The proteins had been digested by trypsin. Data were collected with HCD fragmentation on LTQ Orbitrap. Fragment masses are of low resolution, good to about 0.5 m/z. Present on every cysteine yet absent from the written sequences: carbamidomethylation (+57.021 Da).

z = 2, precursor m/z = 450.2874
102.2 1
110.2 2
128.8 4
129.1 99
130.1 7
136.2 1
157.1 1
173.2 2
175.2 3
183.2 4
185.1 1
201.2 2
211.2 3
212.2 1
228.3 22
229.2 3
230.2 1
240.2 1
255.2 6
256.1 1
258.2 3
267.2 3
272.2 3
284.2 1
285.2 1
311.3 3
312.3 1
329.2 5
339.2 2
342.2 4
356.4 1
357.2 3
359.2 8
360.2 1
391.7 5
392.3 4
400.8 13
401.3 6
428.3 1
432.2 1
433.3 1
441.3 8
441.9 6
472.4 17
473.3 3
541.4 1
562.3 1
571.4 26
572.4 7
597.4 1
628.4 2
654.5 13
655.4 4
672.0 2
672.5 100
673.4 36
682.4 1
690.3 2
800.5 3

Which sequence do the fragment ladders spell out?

The 2+ precursor at m/z 450.2874 corresponds to a neutral mass of 898.560 Da.

In the y series, reading runs from the C-terminus and begins at water plus a proton (19.018):
y1 175.2: +156.2 = R
y2 272.2: +97.0 = P
y3 359.2: +87.0 = S
y4 472.4: +113.2 = L/I
y5 571.4: +99.0 = V
y6 672.5: +101.1 = T
y7 800.5: +128.0 = K/Q
Beyond the last y ion, up to the whole peptide (MH+): 99.1 = V

The b ions, taken from the N-terminus, build up from a proton (1.007):
b2 228.3: +227.3 = a gap that fits A + R, or K/Q + V, or L/I + N (order open)
b3 329.2: +100.9 = T
b? 628.4: +299.2 = a gap that fits L/I + W (order open)
Whole peptide (MH+, less water) minus the last b ion: 253.2 = a gap that fits P + R (order open)

The matched peptide reads VKTVISPR and has a calculated mass of 898.560 Da. Note that the steps do not separate L from I or K from Q.

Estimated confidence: 99%
Fragment annotation: {"y1": 175.2, "y2": 272.2, "y3": 359.2, "y4": 472.4, "y5": 571.4, "y6": 672.5, "y7": 800.5, "y7++": 400.8, "b2": 228.3, "b3": 329.2, "b6": 628.4, "y2-NH3": 255.2, "y3-NH3": 342.2, "y6-H2O": 654.5, "b2-NH3": 211.2, "b3-H2O": 311.3, "precursor-H2O++": 441.3, "y3 13C": 360.2, "y4 13C": 473.3, "y5 13C": 572.4, "y6 13C": 673.4}